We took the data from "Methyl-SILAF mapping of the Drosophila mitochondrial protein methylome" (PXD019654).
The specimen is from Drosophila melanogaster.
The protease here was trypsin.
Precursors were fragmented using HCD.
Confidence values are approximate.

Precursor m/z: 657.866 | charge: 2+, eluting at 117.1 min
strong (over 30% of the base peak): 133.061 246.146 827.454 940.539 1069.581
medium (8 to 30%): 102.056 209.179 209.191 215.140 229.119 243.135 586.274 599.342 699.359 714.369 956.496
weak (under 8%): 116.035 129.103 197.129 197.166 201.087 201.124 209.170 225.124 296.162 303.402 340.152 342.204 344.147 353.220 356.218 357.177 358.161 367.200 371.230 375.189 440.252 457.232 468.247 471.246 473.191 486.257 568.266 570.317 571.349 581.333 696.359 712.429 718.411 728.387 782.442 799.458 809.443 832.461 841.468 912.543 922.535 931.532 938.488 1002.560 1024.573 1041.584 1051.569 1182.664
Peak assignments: 133.061 [y1+ +N]; 246.146 [y2+ +I]; 375.189 [y3+ +E]; 371.230 [b3+ +KLE]; 486.257 [b4+ +D]; 599.342 [b5+ +I]; 714.369 [b6+ +D]; 827.454 [b7+ +L]; 940.539 [b8+ +I]; 1069.581 [b9+ +E]; 1182.664 [b10+ +I]; 116.035 [y1-NH3+]; 229.119 [y2-NH3+]; 357.177 [y3-H2O+]; 358.161 [y3-NH3+]; 471.246 [y4-NH3+]; 699.359 [y6-NH3+]; 353.220 [b3-H2O+]; 468.247 [b4-H2O+]; 581.333 [b5-H2O+]; 696.359 [b6-H2O+]; 809.443 [b7-H2O+]; 922.535 [b8-H2O+]; 1051.569 [b9-H2O+]; 571.349 [a5+]; 799.458 [a7+]; 912.543 [a8+]; 1041.584 [a9+]; 215.140 [int(LE-CO)]; 225.124 [int(LE-H2O)]; 243.135 [int(LE)]; 342.204 [int(IDL)]; 344.147 [int(DID)]; 356.218 [int(LIE)]; 457.232 [int(DIDL)]; 473.191 [int(EDID)]; 102.056 [E immonium]
Putative peptide: KLEDIDLIEIN
How sure: high
Formula: C58H99N13O21; Bonds covered: 8 of 10; Source protein: HL08109p (Acaa, Q9VL70); Protein positions: 312-322; Protein's organism: Drosophila melanogaster; Neutral mass: 1313.717 Da; Cleavage: one end was not made by the enzyme; Order not fixed by the main ion series: K1-E3